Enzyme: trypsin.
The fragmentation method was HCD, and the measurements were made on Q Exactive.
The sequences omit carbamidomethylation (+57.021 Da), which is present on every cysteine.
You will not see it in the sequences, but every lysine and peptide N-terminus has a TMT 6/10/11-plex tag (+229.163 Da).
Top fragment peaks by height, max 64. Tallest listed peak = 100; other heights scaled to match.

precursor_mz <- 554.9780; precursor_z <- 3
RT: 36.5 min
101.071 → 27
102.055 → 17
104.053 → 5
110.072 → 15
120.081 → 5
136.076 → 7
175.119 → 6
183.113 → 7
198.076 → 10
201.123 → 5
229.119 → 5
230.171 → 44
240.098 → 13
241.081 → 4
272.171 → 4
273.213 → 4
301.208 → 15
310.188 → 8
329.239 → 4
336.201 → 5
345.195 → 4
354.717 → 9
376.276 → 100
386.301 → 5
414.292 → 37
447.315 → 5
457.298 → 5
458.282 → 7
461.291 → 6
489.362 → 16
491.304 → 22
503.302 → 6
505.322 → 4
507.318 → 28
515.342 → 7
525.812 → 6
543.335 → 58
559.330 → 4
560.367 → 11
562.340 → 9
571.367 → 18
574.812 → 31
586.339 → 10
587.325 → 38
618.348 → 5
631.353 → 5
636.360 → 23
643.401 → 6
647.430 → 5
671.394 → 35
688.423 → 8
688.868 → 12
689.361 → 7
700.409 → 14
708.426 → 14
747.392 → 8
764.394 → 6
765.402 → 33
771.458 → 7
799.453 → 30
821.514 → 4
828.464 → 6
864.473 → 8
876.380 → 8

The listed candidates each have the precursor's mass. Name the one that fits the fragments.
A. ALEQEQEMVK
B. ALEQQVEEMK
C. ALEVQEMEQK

Answer: B
b and y ion matches: 5 for A, 10 for B and 4 for C.

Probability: 0.99
Ion assignments: Imm-Q (101.071); Imm-E (102.055); Imm-M (104.053); VE-CO internal (201.123); VE internal (229.119); cleaved tag (230.171); a1 (273.213); b1 (301.208); y1 (376.276); a2 (386.301); b2 (414.292); y2 (507.318); a3 (515.342); b3 (543.335); y3-H2O (618.348); y3 (636.360); a4 (643.401); b4 (671.394); y4-H2O (747.392); y4 (765.402); a5 (771.458); b5 (799.453); y5 (864.473)